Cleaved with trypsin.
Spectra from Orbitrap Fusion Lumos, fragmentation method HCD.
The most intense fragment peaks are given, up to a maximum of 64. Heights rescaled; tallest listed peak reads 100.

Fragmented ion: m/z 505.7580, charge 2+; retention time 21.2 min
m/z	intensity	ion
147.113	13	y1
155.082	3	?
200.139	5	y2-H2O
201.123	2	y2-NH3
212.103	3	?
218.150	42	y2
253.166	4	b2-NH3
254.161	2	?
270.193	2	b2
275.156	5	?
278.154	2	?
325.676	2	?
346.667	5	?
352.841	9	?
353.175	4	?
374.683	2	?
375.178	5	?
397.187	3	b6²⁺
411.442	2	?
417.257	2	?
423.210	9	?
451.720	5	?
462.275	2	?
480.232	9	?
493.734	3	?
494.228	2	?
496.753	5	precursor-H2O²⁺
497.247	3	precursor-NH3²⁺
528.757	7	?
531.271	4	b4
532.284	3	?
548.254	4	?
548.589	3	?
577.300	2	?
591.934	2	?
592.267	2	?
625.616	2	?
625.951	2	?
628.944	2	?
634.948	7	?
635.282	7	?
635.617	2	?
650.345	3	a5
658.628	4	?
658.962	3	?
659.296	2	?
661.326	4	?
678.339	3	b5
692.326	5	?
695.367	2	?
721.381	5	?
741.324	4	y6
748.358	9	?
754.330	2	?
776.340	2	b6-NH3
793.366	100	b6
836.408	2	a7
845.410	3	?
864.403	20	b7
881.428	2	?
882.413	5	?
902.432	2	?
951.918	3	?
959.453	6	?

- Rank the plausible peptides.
  LRTC[Carbamidomethyl]FDAK (confident)
Apparently also in the isolation window: RPWHDGPGTSEHREMEAPGGPSEDRGGK, charge 6, m/z 505.73; its peaks: b2 254.161, y4 417.257, y5 532.284, b4 577.300, y6 661.326, b5 692.326, y7 748.358, y8 845.410, y9 902.432, y10 959.453